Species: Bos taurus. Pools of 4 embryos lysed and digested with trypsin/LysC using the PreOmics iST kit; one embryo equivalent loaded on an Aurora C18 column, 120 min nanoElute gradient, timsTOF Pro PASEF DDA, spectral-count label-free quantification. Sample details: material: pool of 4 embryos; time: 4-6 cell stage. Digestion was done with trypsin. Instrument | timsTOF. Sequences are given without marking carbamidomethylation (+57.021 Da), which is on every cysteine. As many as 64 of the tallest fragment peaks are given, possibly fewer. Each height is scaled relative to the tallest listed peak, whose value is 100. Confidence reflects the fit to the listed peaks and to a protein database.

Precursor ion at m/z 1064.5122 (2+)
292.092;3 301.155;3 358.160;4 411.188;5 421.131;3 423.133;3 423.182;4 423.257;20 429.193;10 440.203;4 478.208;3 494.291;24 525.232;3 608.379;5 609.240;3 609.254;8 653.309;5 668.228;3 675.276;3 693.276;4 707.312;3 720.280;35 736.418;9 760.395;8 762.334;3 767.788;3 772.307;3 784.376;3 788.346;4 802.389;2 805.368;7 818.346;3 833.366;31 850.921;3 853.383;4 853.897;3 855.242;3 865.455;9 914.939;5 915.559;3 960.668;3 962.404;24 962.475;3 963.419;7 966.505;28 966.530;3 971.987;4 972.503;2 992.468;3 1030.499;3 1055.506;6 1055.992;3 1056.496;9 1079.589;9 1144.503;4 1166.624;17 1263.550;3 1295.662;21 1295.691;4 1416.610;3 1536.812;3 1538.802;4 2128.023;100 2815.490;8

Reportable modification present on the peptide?
Modified: yes (oxidation on M5).

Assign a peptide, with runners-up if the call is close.
SDLEM(+15.99)QIESLTEELAYLK
P(correct): 99%

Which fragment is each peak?
2128.02 [precursor] | 720.28 [b(6)] | 833.37 [b(7)] | 966.51 [y(8)] | 962.40 [b(8)] | 494.29 [y(4)] | 1295.66 [y(11)] | 423.26 [y(3)] | 1166.62 [y(10)] | 1079.59 [y(9)] | 865.46 [y(7)] | 736.42 [y(6)] | 760.40 [y(13)-NH3^2] | 805.37 [a(7)] | 1055.51 [precursor-H2O^2] | 1144.50 [b(10)-H2O] | 358.16 [int. DLE] | 1536.81 [y(13)] | 1055.99 [precursor-NH3^2]

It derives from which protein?
Keratin 24 (KRT24, F1MFW9), residues 263 to 280.

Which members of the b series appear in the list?
b6, b7 and b8.

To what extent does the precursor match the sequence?
The deviation from the calculated m/z of 1064.5219 is -9.1 ppm.

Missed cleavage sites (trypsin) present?
None present.